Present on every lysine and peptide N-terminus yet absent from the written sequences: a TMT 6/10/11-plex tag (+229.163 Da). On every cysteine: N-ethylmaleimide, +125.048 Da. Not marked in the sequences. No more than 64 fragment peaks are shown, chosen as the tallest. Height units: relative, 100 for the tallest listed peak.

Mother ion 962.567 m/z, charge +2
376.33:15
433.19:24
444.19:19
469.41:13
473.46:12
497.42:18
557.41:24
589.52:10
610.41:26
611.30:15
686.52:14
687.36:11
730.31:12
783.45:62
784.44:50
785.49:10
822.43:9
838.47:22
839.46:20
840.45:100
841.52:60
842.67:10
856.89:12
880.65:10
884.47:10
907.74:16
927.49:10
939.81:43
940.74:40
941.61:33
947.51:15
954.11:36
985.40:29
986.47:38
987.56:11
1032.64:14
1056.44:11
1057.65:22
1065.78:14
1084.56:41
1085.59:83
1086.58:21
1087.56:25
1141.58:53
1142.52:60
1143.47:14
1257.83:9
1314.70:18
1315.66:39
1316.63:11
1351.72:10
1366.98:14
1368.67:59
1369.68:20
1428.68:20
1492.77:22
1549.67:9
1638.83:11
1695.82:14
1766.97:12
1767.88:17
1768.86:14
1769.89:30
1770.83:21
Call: GPILCFVGPPGVGK (99%)
Modifications: only the fixed ones | Chemical formula: C85[13C]8H148N18[15N]2O21S | Calculated monoisotopic mass: 1923.1058 Da | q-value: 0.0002 | Taxon: Mus musculus | Neutral mass: 1923.119 Da | Order not fixed by the main ion series: G1-I3, P10-V12
Peak assignments: y1 +K at 376.33, y2 +G at 433.19, y5 +PGV at 686.52, y6 +P at 783.45, y7 +G at 840.45, y9 +FV at 1086.58, y10 +C at 1314.70, b3 +GPI at 497.42, b4 +L at 610.41, b5 +C at 838.47, b6 +F at 985.40, b7 +V at 1084.56, b8 +G at 1141.58, y7-H2O at 822.43, a3 at 469.41, y7 13C at 841.52

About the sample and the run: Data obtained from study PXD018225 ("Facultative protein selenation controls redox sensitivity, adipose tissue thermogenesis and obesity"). The material is from Mus musculus. Cleavage enzyme: trypsin. Recorded with CID fragmentation (instrument: LTQ Orbitrap Velos). Fragment masses are of low resolution, good to about 0.5 m/z.